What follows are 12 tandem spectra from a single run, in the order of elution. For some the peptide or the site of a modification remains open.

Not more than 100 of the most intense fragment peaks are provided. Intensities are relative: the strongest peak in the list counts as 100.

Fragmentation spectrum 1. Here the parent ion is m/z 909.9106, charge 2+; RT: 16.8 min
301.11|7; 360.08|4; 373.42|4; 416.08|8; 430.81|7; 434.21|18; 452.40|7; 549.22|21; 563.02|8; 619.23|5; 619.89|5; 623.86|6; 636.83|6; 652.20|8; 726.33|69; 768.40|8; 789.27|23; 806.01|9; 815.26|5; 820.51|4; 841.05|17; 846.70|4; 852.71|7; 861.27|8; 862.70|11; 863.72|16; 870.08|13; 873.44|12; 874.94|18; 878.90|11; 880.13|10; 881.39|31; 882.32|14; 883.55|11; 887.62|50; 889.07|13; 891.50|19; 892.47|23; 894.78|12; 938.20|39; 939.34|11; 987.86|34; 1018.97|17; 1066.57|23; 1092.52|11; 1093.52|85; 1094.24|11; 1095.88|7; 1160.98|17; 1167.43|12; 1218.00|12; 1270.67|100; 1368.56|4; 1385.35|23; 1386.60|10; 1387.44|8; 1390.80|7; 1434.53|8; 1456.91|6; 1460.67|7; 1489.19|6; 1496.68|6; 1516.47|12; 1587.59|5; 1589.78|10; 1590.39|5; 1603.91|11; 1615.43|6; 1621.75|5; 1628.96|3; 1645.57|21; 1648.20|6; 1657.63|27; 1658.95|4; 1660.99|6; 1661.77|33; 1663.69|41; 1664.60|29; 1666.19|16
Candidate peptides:
1. [TMTpro]-EDCTQPDYEATSR 99%
Modified residues: a TMTpro tag on the N-terminus
Peak labels:
416.08  y4-18
434.21  y4 or b1
549.22  b2
563.02  y5
652.20  b3
726.33  y6
881.39  b5
882.32  b5 iso1
938.20  y8
939.34  y8 iso1
1066.57  y9
1093.52  b7
1167.43  y10
1270.67  y11
1385.35  y12 or b9

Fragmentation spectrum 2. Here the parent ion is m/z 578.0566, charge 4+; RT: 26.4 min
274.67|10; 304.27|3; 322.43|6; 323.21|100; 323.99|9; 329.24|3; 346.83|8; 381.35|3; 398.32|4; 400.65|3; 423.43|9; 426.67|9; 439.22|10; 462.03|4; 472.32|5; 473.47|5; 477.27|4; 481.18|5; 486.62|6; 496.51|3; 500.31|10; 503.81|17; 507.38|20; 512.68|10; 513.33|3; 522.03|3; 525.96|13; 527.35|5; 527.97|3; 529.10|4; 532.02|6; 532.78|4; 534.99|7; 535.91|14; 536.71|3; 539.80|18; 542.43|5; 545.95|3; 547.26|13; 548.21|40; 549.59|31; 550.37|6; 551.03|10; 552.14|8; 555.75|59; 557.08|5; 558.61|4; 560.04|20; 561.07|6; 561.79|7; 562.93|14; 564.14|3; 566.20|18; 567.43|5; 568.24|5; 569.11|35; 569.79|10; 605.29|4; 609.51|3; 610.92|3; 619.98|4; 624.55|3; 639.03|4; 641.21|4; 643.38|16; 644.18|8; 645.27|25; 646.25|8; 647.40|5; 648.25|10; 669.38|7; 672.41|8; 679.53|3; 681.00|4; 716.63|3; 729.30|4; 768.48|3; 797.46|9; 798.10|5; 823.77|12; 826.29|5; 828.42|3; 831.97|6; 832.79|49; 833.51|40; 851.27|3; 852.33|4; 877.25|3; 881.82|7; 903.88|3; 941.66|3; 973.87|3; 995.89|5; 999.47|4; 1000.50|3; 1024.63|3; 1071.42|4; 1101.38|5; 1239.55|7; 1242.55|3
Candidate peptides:
1. [TMTpro]-ATSGAC[Carbamidomethyl]TASQPQEAPPK[TMTpro] 99%
Modified residues: a TMTpro tag on the N-terminus, carbamidomethylation on C6 and a TMTpro tag on K17
Peak labels:
274.67  y2^2
323.21  y3^2
423.43  y5^2
426.67  b6^2
477.27  b2
503.81  b8-18^2
512.68  b8^2
535.91  y7^2
547.26  b9-18^2 or b3-17
548.21  y2
643.38  y9^2
645.27  y3
646.25  y3 iso1
797.46  b13^2
832.79  b14^2
852.33  b6
1024.63  b8
1239.55  b10

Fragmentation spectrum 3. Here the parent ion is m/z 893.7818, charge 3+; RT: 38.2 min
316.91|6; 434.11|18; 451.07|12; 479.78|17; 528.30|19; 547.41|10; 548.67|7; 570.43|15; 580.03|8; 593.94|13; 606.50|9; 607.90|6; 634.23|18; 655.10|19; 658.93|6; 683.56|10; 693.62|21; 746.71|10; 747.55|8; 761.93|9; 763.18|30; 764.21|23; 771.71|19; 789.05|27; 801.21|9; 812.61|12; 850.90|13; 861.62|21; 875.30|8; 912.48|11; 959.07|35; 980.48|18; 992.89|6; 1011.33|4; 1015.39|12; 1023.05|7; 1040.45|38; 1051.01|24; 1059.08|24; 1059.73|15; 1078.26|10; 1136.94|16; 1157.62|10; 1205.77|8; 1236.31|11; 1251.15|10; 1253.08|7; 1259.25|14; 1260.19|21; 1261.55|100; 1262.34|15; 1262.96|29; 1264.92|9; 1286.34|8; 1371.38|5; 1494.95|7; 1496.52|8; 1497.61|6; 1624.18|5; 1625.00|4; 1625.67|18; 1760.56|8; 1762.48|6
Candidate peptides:
1. [TMTpro]-EEAEPPAEETSQPPPSEPK[TMTpro] plus a sodium ion in place of a proton (+21.982 Da), site not determined 90%
Peak labels:
434.11  b1
451.07  y1
479.78  y6^2
528.30  y7^2
634.23  b3
655.10  b9^2
761.93  y11^2
763.18  b4
812.61  b12^2
959.07  y15^2
992.89  b16-18^2
1011.33  b7-17
1059.08  y17^2
1157.62  b8
1371.38  y10
1496.52  b11
1497.61  b11 iso1

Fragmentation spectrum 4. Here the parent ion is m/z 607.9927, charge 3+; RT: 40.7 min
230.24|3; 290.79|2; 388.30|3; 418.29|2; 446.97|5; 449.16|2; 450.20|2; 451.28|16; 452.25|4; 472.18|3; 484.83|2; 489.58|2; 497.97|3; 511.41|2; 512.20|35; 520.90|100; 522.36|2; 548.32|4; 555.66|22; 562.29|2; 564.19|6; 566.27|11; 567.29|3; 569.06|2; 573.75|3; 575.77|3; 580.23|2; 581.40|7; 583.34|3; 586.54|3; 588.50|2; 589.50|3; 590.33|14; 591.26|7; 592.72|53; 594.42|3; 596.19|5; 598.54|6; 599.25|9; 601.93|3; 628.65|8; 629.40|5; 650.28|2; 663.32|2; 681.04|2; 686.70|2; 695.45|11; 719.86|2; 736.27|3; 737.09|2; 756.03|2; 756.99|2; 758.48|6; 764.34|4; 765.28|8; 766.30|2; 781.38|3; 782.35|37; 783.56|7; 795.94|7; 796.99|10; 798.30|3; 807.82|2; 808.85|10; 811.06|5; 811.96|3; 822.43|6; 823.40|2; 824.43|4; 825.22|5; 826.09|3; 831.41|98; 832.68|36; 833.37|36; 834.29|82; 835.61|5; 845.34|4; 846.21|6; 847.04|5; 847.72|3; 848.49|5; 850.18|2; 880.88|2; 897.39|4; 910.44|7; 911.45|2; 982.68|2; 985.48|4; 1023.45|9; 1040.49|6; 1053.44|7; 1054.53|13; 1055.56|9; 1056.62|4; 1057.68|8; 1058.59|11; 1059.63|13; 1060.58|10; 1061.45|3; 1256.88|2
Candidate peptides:
1. [TMTpro]-RFPGYDSES[Formyl]K[TMTpro] 90%
Modified residues: a TMTpro tag on the N-terminus, formylation on S9 and a TMTpro tag on K10
Peak labels:
449.16  y5^2
451.28  y1
452.25  y1 iso1
512.20  b6-18^2 or b6-17^2
520.90  b6^2
548.32  y2-18
555.66  b7-18^2 or b7-17^2
566.27  y2
567.29  y2 iso1
590.33  b2-18
591.26  b2-18 iso1
599.25  y8-17^2 or y8-18^2
628.65  b8^2
695.45  y3
764.34  y4-18
765.28  y4-17
766.30  y4-17 iso1
782.35  y4
897.39  y5
1023.45  b6-17
1040.49  b6

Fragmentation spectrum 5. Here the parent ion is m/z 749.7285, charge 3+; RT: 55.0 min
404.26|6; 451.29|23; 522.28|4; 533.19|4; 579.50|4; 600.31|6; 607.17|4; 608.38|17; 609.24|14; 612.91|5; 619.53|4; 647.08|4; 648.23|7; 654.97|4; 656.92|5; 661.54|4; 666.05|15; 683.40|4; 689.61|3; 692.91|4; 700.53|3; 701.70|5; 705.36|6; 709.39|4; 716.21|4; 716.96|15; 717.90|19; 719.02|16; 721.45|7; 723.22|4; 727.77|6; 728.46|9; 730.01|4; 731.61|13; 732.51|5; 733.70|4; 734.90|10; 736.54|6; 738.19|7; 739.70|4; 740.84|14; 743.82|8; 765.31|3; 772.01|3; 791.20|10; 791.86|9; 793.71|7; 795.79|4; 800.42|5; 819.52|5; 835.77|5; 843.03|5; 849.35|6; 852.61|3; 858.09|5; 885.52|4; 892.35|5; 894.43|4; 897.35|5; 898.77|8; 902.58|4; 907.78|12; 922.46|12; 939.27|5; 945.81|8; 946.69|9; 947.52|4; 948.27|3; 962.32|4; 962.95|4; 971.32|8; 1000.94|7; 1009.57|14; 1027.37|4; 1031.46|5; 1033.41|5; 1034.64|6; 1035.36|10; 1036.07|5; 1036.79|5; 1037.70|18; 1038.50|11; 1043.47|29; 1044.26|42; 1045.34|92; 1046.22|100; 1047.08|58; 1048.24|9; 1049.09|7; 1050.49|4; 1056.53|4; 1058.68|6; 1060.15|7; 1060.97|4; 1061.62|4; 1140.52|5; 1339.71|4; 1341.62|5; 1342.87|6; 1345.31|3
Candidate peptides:
1. [TMTpro]-VEQLGAEGNVEESQK[TMTpro] and a sodium ion in place of a proton (+21.982 Da), position not fixed by the fragments 90%
Peak labels:
404.26  b1
451.29  y1
533.19  b2
666.05  y3
717.90  b11-18^2
791.20  b12^2
922.46  y14^2
1031.46  b7
1045.34  y6

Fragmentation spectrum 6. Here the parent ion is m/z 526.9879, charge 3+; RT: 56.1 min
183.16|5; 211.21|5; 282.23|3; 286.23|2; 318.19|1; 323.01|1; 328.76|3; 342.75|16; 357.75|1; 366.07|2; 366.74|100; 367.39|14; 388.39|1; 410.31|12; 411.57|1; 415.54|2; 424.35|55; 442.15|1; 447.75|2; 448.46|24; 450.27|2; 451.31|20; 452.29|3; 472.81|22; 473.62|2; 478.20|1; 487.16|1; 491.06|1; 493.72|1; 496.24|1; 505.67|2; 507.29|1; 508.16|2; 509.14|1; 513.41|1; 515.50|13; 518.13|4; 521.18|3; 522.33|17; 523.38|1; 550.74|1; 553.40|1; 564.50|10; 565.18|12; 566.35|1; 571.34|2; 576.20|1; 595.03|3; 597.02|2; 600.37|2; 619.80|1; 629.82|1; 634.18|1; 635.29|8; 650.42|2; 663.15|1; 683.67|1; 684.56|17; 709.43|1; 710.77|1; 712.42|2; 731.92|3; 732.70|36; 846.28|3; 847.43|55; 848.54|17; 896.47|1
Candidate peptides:
1. [TMTpro]-HELYPIAK[TMTpro] 99%
Modified residues: a TMTpro tag on the N-terminus and a TMTpro tag on K8
Peak labels:
342.75  b3^2
366.74  y4^2
424.35  b4^2
448.46  y5^2
451.31  y1
452.29  y1 iso1
472.81  b5^2
521.18  prec-18^3
522.33  y2
523.38  y2 iso1
565.18  b7^2
635.29  y3
684.56  b3
732.70  y4
847.43  b4
848.54  b4 iso1

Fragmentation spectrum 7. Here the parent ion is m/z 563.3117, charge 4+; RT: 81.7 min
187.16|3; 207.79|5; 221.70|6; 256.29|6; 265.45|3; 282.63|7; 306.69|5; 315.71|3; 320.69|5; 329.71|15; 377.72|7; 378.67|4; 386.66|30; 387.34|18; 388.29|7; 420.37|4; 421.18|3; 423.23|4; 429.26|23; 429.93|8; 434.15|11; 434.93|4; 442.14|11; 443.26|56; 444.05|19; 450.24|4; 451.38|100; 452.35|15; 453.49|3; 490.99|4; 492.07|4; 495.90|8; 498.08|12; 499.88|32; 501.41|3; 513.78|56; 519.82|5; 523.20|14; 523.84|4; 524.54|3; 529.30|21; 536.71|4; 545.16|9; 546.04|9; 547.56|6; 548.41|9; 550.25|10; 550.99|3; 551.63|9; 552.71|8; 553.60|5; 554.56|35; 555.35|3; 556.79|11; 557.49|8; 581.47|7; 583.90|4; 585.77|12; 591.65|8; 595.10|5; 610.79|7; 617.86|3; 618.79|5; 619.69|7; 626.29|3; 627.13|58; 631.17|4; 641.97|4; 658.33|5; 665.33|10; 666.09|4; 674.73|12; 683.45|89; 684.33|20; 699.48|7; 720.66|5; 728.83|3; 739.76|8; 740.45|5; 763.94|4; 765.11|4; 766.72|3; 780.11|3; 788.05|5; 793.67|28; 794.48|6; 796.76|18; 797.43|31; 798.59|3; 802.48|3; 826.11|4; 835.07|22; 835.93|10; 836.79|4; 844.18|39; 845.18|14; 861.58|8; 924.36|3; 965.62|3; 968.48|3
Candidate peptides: none found

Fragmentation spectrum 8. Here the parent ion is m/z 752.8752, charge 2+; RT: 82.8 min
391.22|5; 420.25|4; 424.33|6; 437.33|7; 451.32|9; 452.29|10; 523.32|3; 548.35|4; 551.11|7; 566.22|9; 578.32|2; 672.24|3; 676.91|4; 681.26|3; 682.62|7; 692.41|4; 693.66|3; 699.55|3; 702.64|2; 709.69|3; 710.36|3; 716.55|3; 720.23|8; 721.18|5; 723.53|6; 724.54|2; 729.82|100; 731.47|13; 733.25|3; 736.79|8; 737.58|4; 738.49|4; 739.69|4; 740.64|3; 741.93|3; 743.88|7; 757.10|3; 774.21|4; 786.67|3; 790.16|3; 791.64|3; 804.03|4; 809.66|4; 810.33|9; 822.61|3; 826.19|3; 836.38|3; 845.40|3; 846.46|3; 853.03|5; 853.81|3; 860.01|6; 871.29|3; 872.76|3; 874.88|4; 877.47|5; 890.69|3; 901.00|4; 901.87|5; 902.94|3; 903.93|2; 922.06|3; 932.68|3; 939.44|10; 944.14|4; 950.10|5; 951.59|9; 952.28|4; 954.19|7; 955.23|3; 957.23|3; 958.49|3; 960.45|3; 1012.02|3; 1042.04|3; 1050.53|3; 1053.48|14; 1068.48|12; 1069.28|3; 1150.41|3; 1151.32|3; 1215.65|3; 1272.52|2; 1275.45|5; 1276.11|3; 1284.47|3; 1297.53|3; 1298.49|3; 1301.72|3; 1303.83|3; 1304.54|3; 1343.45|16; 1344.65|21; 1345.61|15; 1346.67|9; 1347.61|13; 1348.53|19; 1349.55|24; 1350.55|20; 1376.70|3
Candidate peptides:
1. [TMTpro]-FVMQEEFS[Formyl]R 85%
Modified residues: a TMTpro tag on the N-terminus and formylation on S8
Peak labels:
424.33  a1
452.29  b1
523.32  a2
566.22  y4
810.33  b4
939.44  b5
1050.53  b6-18
1053.48  y8
1068.48  b6
1069.28  b6 iso1
1215.65  b7

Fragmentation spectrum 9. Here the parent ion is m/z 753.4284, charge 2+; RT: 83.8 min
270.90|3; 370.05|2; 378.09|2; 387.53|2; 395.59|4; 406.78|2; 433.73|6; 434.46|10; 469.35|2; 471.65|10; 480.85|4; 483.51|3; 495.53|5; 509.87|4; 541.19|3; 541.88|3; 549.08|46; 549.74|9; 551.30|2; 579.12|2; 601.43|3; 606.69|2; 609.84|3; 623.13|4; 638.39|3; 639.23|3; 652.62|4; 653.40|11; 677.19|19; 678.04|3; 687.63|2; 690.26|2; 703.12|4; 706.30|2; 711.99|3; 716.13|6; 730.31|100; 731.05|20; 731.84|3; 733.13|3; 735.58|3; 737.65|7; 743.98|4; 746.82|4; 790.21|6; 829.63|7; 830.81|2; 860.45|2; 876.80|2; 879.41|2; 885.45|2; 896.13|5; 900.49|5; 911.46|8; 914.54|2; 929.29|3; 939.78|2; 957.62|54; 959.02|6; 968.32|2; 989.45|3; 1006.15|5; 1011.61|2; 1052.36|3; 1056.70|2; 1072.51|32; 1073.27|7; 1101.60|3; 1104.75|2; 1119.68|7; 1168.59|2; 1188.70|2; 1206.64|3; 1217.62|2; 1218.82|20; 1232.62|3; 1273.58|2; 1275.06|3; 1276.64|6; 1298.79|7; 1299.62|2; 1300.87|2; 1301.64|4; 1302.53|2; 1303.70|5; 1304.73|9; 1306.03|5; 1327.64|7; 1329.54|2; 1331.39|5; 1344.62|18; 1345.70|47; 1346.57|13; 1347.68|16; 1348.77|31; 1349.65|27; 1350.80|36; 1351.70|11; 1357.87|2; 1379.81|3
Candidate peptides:
1. [TMTpro]-EDGAIS[Formyl]TIVLR 65%
2. [TMTpro]-EDGAIST[Formyl]IVLR 25%
Localization is not certain.
Peak labels for the leading candidate:
387.53  y3
434.46  b1
483.51  y4-17
549.08  b2
601.43  y5
677.19  b4
678.04  b4 iso1
829.63  y7
830.81  y7 iso1
900.49  y8
957.62  y9
1072.51  y10
1101.60  b8-18
1119.68  b8
1218.82  b9

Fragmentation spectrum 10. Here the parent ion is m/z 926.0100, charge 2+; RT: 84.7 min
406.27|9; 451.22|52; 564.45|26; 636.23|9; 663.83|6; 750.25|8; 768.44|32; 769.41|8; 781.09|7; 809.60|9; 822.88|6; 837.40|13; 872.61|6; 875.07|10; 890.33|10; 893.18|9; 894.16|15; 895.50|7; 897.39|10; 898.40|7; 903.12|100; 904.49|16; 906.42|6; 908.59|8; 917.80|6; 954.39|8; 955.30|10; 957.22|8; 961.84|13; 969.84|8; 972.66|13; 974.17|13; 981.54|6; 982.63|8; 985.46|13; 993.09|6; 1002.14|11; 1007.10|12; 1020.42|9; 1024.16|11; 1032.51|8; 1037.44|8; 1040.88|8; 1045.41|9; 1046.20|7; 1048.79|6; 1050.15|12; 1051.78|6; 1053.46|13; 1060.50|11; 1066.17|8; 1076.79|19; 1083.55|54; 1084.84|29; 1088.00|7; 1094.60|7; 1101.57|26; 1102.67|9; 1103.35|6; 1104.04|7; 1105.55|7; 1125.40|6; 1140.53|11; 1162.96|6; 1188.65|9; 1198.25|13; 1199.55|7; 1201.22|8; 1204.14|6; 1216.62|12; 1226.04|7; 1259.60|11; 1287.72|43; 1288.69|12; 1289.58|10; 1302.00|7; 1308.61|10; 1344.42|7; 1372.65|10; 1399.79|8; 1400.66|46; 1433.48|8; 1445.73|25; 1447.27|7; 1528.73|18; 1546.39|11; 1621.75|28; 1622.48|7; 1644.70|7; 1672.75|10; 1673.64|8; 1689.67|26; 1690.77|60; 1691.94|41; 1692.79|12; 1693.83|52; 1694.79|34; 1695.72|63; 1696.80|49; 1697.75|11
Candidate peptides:
1. [TMTpro]-TTQS[Formyl]GFEGFLK[TMTpro] 70%
2. [TMTpro]-TT[Formyl]QSGFEGFLK[TMTpro] 20%
Localization is not certain.
Peak labels for the leading candidate:
406.27  b1
451.22  y1
564.45  y2
663.83  y9-18^2
750.25  b4
768.44  y4
769.41  y4 iso1
897.39  y5
898.40  y5 iso1
954.39  b6
1083.55  b7
1101.57  y7
1102.67  y7 iso1
1140.53  b8
1199.55  y8-17
1216.62  y8
1259.60  a9
1287.72  b9
1288.69  b9 iso1
1372.65  a10
1400.66  b10
1445.73  y10

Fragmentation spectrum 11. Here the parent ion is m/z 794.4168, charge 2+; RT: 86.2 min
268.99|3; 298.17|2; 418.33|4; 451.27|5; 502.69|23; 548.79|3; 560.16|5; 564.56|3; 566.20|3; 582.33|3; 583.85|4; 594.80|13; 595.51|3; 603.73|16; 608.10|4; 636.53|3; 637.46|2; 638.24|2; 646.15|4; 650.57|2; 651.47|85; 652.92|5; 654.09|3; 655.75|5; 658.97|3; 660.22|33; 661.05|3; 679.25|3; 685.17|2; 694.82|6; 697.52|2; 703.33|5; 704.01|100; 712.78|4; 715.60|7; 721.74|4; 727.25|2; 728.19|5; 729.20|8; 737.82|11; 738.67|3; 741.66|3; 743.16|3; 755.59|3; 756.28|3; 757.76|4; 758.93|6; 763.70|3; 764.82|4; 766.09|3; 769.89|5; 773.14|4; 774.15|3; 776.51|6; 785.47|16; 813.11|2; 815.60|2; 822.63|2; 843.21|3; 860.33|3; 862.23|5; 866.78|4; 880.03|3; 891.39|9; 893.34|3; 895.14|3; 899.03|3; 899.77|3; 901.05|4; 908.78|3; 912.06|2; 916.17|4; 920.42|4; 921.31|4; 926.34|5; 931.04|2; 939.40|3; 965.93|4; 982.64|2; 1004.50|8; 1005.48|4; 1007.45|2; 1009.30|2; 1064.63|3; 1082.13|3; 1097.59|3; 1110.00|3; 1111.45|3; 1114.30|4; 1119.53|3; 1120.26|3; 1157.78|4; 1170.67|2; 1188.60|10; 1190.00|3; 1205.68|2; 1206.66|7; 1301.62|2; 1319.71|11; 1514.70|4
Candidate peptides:
1. [TMTpro]-IFYYIDSLSY 90%
Modified residues: a TMTpro tag on the N-terminus
Peak labels:
268.99  y2
418.33  b1
566.20  y5-18
679.25  y6-18
785.47  prec-18^2
860.33  y7
891.39  b4
1004.50  b5
1119.53  b6
1188.60  b7-18
1206.66  b7
1301.62  b8-18
1319.71  b8

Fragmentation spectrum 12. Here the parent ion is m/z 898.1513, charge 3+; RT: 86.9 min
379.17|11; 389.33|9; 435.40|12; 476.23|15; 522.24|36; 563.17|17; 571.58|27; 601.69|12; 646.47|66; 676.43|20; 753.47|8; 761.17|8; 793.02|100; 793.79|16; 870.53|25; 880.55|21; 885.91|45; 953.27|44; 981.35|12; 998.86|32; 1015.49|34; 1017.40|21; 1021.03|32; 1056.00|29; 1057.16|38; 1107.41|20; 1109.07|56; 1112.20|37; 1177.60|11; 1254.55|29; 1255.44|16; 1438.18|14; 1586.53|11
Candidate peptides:
1. [TMTpro]-NLVMTSLNLFFAGSETVSSTLR isolated at M+1 90%
Modified residues: a TMTpro tag on the N-terminus
Peak labels:
389.33  y3
476.23  y4
563.17  y5
793.02  b11^2
1015.49  b16^2
1056.00  b17-18^2
1107.41  y11
1109.07  b18^2
1177.60  b8
1254.55  y12
1255.44  y12 iso1

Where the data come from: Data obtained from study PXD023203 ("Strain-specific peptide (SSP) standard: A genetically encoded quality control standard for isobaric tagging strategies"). Source organism: Mus musculus. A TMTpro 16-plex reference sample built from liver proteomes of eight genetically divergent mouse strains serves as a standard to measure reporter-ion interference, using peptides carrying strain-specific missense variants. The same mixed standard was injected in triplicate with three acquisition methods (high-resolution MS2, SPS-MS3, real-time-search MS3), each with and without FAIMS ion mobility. Recorded for this sample: material: liver; mixed channels: liver from 8 mouse strains (129S1/SvImJ, A/J, C57BL/6J, CAST/EiJ, NOD/ShiLtJ, NZO/HlLtJ, PWK/PhJ, WSB/EiJ). Proteins were digested with trypsin. Acquired on Orbitrap Eclipse with CID. The fragment scans are low resolution (about ±0.5 m/z).